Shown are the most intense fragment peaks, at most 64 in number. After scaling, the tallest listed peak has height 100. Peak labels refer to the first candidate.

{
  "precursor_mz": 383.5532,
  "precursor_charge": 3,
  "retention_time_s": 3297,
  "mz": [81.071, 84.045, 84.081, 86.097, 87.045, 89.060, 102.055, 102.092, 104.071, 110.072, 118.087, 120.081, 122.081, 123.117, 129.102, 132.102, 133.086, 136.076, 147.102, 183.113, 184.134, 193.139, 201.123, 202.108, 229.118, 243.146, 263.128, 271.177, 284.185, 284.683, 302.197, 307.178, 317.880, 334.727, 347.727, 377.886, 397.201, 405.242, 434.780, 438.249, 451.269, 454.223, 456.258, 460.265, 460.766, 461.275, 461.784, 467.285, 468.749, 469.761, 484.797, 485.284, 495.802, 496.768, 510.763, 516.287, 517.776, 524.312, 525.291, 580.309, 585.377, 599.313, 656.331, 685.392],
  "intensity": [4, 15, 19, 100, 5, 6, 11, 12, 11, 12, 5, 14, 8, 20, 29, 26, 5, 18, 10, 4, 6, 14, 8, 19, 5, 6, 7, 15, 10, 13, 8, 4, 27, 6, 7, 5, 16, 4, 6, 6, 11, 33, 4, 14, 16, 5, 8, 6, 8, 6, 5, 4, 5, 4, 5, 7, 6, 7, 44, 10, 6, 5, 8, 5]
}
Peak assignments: Imm-E-H2O = 84.045; Imm-L/I = 86.097; Imm-E = 102.055; y1 = 132.102; Imm-Y = 136.076; a2 = 201.123; b2 = 229.118; y2-NH3 = 271.177; b4-H2O = 438.249; y3 = 451.269; b4 = 456.258; y7 2+ = 460.766; y8-H2O 2+ = 516.287; y8 2+ = 525.291; y4 = 580.309
Peptide call: VERAIEYRL
Match probability: 0.99
Could also be: none close
Modifications: none
Chemical formula: C51H85N15O15
Precursor error: +2.4 ppm
Matched intensity: 39%
Bond coverage: 6 of 8
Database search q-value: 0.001
Protein's organism: Homo sapiens

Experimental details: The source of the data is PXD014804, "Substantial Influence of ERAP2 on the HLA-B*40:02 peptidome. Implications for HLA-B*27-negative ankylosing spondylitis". Biological source: Homo sapiens. Recorded for this sample: strain: HMy2.C1R transfected with HLA-B*40:02; material: B lymphoblastoid cells; extract: HLA class I-bound peptides (W6/32 immunoaffinity, acid elution). The spectra come from peptides that were not subjected to protease digestion. Peptides were fragmented with HCD and the spectra were recorded on Q Exactive.